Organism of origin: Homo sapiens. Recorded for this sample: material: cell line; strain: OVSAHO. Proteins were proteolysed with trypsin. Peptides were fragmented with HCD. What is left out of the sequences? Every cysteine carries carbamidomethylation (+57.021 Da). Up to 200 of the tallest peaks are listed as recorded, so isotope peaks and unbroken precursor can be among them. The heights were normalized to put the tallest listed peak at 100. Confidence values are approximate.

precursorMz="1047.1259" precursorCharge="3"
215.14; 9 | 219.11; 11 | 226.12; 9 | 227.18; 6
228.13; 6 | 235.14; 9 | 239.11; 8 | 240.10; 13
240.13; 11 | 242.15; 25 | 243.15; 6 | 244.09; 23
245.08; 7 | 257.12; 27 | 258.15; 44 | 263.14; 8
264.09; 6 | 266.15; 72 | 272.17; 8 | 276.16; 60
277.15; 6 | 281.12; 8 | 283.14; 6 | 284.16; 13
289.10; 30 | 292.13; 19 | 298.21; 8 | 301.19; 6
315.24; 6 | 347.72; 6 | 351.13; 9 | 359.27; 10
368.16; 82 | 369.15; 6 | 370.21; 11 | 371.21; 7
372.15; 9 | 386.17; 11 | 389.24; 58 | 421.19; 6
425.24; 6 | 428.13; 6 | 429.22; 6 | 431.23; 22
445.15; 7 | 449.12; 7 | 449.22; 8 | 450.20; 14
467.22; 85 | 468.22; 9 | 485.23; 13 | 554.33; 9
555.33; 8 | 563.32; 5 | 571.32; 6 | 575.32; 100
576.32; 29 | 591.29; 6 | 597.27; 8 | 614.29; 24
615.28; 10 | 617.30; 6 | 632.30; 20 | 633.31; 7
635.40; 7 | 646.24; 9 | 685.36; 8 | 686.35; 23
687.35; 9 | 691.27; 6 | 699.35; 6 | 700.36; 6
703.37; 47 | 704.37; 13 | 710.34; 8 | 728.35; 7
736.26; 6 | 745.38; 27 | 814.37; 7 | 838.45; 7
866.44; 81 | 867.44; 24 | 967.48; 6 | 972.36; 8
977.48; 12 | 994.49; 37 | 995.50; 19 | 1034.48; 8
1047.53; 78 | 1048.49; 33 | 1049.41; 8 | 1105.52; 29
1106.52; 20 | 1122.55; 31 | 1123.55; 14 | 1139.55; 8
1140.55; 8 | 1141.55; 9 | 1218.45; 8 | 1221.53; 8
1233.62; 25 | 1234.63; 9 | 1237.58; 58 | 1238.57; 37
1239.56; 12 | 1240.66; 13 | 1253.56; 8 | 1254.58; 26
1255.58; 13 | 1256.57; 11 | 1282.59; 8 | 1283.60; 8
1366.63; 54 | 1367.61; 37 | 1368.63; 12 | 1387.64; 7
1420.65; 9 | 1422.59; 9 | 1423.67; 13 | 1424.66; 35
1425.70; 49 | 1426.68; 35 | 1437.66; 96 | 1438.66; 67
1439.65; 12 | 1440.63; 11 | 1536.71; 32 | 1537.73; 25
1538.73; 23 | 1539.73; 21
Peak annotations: 276.16: y2, 389.24: y3, 575.32: y4, 703.37: y5, 866.44: y6, 994.49: y7, 1122.55: y8, 1237.58: y9, 1366.63: y10, 1437.66: y11, 1536.71: y12, 386.17: b4, 485.23: b5, 632.30: b6, 745.38: b7, 258.15: y2-H2O, 685.36: y5-H2O, 686.35: y5-NH3, 977.48: y7-NH3, 1105.52: y8-NH3, 1420.65: y11-NH3, 710.34: y11-H2O++, 281.12: b3-H2O, 368.16: b4-H2O, 369.15: b4-NH3, 467.22: b5-H2O, 614.29: b6-H2O, 615.28: b6-NH3, 728.35: b7-NH3, 1422.59: b12-H2O, 235.14: YV-CO internal, 244.09: DQ internal, 245.08: ED internal, 257.12: QQ internal, 263.14: YV internal, 266.15: PSV-H2O internal, 284.16: PSV internal, 289.10: CQ internal, 292.13: QY internal, 372.15: DQQ internal, 421.19: FLC internal, 431.23: PSVF internal, 449.12: CQC internal, 591.29: YQWL internal, 633.31: b6 iso1, 687.35: y5-NH3 iso1, 704.37: y5 iso1, 867.44: y6 iso1, 1106.52: y8-NH3 iso1, 1123.55: y8 iso1, 1238.57: y9 iso1, 1438.66: y11 iso1, 1439.65: y11 iso2, 1537.73: y12 iso1, 1538.73: y12 iso2, 1539.73: y12 iso3
Top hit: SNPSVFLCQCSCYVAEDQQYQWLEK
Confidence in the match: high
Other candidates: none
Molecular formula: C136H199N35O45S3; Calculated monoisotopic mass: 3138.3521 Da; Precursor mass error: +1.2 ppm; Matched intensity: 64%; Bond coverage: 15 of 24; Species: Homo sapiens; Stretches of unproven order: S1-S4, C8-Y13, E24-K25